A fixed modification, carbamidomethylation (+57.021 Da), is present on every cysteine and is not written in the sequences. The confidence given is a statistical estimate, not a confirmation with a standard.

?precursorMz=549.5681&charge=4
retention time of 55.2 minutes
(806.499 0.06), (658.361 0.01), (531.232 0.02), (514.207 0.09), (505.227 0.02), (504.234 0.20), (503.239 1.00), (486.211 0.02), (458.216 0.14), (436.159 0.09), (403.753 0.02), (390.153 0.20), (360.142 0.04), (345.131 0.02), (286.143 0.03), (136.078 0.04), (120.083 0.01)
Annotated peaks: y8+ 806.499, y8++ 403.753, b6+ 658.361, imm(Y) 136.078
Interpretation: TNKSNIYAIGDIVPGLALAHK
Est. probability: 60%

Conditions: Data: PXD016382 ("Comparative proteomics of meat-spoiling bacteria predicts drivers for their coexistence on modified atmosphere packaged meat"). Sample details: material: bacterial cells; medium: meat simulation medium; time: exponential growth phase. Peptides were produced with trypsin as the protease. Instrument = Q Exactive HF-X; fragmentation = HCD.